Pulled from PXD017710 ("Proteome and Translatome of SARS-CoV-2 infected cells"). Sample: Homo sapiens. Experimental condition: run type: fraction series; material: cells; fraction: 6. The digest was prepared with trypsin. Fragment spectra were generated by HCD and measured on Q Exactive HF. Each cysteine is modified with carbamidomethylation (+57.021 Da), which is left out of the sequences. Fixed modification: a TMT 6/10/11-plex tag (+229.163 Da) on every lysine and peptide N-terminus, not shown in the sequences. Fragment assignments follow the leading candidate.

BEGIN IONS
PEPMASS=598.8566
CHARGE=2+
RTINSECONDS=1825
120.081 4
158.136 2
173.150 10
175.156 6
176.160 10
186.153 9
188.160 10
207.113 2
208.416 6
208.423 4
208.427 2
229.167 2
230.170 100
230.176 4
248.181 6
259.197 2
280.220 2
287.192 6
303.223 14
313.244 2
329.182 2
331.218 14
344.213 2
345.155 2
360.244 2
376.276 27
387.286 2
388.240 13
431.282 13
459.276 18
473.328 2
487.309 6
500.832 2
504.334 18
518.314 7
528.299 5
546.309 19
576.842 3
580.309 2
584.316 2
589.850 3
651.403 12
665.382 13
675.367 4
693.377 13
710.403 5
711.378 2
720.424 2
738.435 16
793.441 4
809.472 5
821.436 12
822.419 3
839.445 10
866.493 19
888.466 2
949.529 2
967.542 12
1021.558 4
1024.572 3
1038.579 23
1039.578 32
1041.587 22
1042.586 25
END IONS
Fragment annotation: 376.276 (y1+); 504.334 (y2+); 651.403 (y3+); 738.435 (y4+); 809.472 (y5+); 866.493 (y6+); 331.218 (b1+); 388.240 (b2+); 459.276 (b3+); 546.309 (b4+); 693.377 (b5+); 821.436 (b6+); 487.309 (y2-NH3+); 720.424 (y4-H2O+); 528.299 (b4-H2O+); 675.367 (b5-H2O+); 303.223 (a1+); 360.244 (a2+); 431.282 (a3+); 518.314 (a4+); 665.382 (a5+); 793.441 (a6+); 589.850 (p-H2O++); 120.081 (imm(F)); 230.170 (tag ion)
Best match: TGASFQK (confidence 99%)
PTMs: only the fixed ones
Monoisotopic mass: 1195.6967 Da
Precursor error: +1.7 ppm
Cleavages seen: 6 of 6
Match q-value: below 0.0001
Protein match: Secretory carrier-associated membrane protein 3 (SCAMP3, O14828)
Position in protein: 307-313
Precursor neutral mass: 1195.699 Da
Stretches of unproven order: none